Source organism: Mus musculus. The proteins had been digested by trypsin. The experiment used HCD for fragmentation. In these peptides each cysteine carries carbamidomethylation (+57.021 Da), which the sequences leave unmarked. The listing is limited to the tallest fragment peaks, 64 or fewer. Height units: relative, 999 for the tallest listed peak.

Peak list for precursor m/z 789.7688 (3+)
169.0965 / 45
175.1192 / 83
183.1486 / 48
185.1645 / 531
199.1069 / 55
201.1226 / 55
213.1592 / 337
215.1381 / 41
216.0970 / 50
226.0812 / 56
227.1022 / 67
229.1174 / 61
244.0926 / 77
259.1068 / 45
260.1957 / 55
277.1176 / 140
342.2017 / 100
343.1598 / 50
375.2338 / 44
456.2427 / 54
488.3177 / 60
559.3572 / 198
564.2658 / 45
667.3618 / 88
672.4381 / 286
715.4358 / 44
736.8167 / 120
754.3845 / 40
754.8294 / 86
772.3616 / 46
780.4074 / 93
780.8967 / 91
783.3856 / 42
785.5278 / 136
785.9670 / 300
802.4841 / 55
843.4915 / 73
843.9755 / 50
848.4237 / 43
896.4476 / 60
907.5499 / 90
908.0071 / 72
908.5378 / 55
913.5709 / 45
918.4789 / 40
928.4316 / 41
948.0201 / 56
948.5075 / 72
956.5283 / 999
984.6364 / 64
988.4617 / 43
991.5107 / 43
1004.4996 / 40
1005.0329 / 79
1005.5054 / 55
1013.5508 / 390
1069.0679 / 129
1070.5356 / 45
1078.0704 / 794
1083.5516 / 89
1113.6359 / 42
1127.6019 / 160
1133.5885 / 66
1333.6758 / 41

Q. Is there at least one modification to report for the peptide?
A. No, nothing to report.

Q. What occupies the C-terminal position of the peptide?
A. Arginine, written R.

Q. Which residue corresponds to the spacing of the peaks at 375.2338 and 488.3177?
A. Gap: 113.0839 | Match: leucine or isoleucine (L/I) | Residue mass: 113.0841

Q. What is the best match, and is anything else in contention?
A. IVENPEDSRTLEAQIIALTVR
How sure: 99%
Could also be: none

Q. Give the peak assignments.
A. 175.1192 is y1+; 185.1645 is a2+; 199.1069 is internal-PE-CO; 201.1226 is internal-TV; 213.1592 is b2+; 215.1381 is internal-TL; 216.0970 is internal-EN-CO; 226.0812 is internal-EN-H2O; 227.1022 is internal-PE; 229.1174 is internal-VE; 244.0926 is internal-EN; 342.2017 is b3+; 343.1598 is internal-VEN; 375.2338 is y3+; 456.2427 is b4+; 488.3177 is y4+; 559.3572 is y5+; 672.4381 is y6+; 783.3856 is b14-NH3++; 785.5278 is y7+; 785.9670 is y14++; 843.4915 is y15++; 848.4237 is b15++; 896.4476 is b16-NH3++; 908.0071 is y16++; 913.5709 is y8+; 948.0201 is y17-NH3++; 956.5283 is y17++; 1005.0329 is y18-NH3++; 1013.5508 is y18++; 1069.0679 is y19-H2O++; 1078.0704 is y19++; 1127.6019 is y20++

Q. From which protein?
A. Small ribosomal subunit protein uS15m (Mrps15, Q9DC71), residues 116 to 136.

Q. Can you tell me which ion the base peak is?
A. m/z 956.5283 = y17++; the last 17 residues (PEDSRTLEAQIIALTVR), charge 2+.

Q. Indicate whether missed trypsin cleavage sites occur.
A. Yes, 1; the enzyme did not cut after R9.